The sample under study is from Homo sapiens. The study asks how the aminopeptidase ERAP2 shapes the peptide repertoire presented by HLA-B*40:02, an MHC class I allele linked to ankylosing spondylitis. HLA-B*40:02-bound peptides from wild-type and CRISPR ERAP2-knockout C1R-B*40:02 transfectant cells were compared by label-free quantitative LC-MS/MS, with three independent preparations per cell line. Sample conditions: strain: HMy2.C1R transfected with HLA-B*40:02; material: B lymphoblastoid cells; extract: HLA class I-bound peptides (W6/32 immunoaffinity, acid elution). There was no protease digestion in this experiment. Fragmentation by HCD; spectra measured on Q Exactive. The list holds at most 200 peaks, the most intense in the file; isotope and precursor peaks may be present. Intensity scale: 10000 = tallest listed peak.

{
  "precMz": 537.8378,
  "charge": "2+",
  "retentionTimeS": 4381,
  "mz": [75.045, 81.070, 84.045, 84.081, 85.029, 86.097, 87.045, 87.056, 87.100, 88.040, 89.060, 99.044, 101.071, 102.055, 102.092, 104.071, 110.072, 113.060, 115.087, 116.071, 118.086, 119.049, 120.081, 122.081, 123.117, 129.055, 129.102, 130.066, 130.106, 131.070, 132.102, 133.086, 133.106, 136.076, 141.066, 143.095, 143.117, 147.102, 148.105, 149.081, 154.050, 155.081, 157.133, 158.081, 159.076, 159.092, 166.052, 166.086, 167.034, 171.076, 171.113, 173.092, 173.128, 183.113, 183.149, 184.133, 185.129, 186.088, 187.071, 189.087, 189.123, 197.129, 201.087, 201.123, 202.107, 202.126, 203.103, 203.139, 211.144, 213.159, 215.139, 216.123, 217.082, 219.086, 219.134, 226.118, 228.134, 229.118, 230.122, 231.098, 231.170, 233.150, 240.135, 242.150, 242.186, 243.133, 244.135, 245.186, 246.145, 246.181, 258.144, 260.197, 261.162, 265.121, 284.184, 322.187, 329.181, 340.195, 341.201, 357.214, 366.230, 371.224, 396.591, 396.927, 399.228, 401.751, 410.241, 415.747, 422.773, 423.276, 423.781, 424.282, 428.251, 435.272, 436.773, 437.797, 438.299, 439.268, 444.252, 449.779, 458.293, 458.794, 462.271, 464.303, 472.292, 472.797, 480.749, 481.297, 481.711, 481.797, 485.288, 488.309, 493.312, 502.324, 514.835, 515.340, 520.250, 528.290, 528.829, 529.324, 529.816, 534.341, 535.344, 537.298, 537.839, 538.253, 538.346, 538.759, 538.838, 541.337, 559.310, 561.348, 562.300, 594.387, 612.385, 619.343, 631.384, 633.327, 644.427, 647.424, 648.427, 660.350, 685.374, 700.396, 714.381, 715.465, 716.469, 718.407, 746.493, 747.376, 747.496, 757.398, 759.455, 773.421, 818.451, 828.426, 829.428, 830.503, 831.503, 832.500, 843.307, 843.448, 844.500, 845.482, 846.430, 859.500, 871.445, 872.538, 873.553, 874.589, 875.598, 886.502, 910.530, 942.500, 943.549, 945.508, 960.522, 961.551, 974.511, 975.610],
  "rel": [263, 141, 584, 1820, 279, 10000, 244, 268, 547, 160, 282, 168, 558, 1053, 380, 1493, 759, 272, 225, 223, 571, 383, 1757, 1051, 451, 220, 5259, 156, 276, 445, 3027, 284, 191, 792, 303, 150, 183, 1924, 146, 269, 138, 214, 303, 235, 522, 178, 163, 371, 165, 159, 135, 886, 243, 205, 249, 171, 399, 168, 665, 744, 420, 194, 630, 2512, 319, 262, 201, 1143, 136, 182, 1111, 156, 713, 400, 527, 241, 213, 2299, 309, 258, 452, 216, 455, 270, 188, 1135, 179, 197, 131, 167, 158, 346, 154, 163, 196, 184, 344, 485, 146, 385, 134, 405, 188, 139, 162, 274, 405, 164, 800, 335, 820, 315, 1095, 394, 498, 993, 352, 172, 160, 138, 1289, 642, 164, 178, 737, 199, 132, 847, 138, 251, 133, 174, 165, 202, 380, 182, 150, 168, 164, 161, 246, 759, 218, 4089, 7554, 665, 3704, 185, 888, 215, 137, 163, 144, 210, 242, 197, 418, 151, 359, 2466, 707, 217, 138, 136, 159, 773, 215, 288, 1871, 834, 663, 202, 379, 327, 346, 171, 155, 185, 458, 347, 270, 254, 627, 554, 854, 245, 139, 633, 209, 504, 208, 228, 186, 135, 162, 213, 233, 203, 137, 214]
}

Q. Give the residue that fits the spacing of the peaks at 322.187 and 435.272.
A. The step is 113.085; leucine or isoleucine (L/I) has residue mass 113.084 and matches it.

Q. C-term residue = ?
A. F = phenylalanine.

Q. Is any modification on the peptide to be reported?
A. No, there is none to report.

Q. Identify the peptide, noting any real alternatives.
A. AEKVLVLRF 99%

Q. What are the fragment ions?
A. imm(L/I) (86.10), precursor^2 (537.84), y5 (647.42), y6 (746.49), imm(K-NH3) (84.08), imm(F) (120.08), b4 (428.25), imm(E) (102.06), y7^2 (437.80), a2 (173.09), y4 (534.34), y5 iso1 (648.43), y6 iso1 (747.50), b2 (201.09), imm(E-H2O) (84.05), imm(L/I) iso1 (87.10), y7 (874.59), b4-H2O (410.24), y3 (435.27), int(EKV) (357.21), y1 (166.09), y7^2 iso1 (438.30), b3 (329.18), y4 iso1 (535.34), b5 (541.34), y7 iso1 (875.60), y8^2 (502.32), y2 (322.19), y8-H2O^2 (493.31), precursor-H2O^2 (528.83), precursor-NH3^2 (529.32)

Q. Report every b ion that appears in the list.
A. b2, b3, b4 and b5.

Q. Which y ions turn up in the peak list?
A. y1, y2, y3, y4, y5, y6, y7 and y8.

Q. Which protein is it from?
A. Thioredoxin-like protein 4B (TXNL4B, Q9NX01), residues 22 to 30.

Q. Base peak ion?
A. That peak, m/z 86.097, is imm(L/I): the immonium ion of leucine or isoleucine.